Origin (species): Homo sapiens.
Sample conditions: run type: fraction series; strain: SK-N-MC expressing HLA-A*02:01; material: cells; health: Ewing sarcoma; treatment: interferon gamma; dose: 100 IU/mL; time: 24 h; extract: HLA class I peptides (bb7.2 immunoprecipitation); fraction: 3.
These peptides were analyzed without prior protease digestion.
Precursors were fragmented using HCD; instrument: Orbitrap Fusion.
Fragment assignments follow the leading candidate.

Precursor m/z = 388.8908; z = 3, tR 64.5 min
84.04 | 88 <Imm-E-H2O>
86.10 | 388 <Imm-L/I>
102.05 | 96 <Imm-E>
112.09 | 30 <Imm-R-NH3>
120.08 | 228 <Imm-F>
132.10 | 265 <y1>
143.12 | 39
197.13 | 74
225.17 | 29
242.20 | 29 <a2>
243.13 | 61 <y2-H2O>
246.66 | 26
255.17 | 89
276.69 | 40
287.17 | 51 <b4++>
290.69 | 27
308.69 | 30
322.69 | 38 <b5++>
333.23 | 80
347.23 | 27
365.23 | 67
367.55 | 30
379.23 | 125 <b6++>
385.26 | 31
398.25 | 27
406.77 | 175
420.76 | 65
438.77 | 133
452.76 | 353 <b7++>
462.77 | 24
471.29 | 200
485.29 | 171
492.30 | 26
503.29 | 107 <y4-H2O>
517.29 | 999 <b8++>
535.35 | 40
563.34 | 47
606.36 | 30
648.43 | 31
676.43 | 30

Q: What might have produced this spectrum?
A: RLM(+15.99)RAIFEI
Posterior probability: 0.99

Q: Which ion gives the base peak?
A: It is b8++ at m/z 517.29: the first 8 residues (RLMRAIFE), charge 2+.

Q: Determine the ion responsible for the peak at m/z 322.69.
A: The ion at m/z 322.69 is b5++, corresponding to the first 5 residues (RLMRA), charge 2+.

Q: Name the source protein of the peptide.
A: U5 small nuclear ribonucleoprotein 200 kDa helicase (SNRNP200, O75643), residues 1090 to 1098.

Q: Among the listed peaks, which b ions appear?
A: b4, b5, b6, b7 and b8.